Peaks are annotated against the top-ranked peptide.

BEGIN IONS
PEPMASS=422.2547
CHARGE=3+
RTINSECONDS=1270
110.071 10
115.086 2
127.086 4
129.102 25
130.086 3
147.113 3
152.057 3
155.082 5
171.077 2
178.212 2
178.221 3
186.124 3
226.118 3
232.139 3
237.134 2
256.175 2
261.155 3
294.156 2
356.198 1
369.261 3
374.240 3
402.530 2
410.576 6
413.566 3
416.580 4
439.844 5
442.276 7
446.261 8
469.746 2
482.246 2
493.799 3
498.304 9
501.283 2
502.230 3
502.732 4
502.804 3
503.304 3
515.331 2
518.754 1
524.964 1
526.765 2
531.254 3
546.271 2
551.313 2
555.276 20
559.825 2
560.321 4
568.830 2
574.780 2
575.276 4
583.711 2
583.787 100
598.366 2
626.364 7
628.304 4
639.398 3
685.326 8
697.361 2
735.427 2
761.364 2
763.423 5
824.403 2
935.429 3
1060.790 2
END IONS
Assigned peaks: 129.102 y1-H2O | 110.071 imm(H) | 498.304 b4 | 446.261 b7(2+) | 626.364 b5 | 763.423 b6 | 416.580 prec-NH3(3+) | 369.261 b3 | 147.113 y1 | 493.799 b8-H2O(2+) | 374.240 y3 | 639.398 y5 | 130.086 y1-NH3 | 261.155 y2 | 503.304 b8(2+) M+1 | 502.804 b8(2+) | 256.175 b2 | 551.313 b9-NH3(2+) | 598.366 a5 | 735.427 a6 | 559.825 b9(2+)
Suggested sequence: RVLEQHKLNK
Chance of being right: 99%
Lower-ranked matches: none
Chemical formula: C55H97N19O15
Monoisotopic mass: 1263.7412 Da
Error: +0.9 ppm
Intensity explained: 30%
Protein: Moesin (MSN, P26038)
Neutral mass: 1263.742 Da

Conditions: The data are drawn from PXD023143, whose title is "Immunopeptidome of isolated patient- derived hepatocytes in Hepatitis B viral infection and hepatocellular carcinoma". This one is from Homo sapiens. Conditions of this sample: extract: HLA-I bound peptides (immunoprecipitation). No enzymatic digestion preceded the measurement of these peptides. MS/MS on Orbitrap Fusion Lumos, fragmentation by HCD.